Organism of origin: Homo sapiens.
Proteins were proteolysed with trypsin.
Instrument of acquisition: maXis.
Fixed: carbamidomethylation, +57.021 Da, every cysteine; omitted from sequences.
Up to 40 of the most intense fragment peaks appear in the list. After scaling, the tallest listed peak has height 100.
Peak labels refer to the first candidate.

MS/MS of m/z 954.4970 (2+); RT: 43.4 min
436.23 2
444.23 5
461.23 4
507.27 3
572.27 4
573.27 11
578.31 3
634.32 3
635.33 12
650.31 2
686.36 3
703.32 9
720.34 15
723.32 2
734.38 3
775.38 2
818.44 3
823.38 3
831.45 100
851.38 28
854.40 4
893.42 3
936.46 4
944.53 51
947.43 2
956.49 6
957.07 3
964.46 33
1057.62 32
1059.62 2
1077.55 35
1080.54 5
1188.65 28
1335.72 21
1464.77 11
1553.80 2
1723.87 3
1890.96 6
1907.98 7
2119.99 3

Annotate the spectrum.
436.23 (y3 +NFR), 507.27 (y4 +A), 578.31 (y5 +A), 635.33 (y6 +G), 831.45 (y8 +PV), 944.53 (y9 +L), 1057.62 (y10 +I), 1188.65 (y11 +M), 1335.72 (y12 +F), 1464.77 (y13 +E), 1723.87 (y15 +MQ), 444.23 (b4), 573.27 (b5 +E), 720.34 (b6 +F), 851.38 (b7 +M), 964.46 (b8 +I), 1077.55 (b9 +L), 703.32 (b6-NH3), 823.38 (a7), 936.46 (a8)

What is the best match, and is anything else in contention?
LAMQEFMILPVGAANFR
Estimated probability: 0.99
Next best: none found

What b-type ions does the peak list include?
b4, b5, b6, b7, b8 and b9.

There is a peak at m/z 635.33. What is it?
The peak at m/z 635.33 is assigned to y6, which represents the last 6 residues (GAANFR), charge 1+.

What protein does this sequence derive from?
Alpha-enolase (ENO1, P06733), residues 163 to 179.

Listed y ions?
y3, y4, y5, y6, y8, y9, y10, y11, y12, y13 and y15.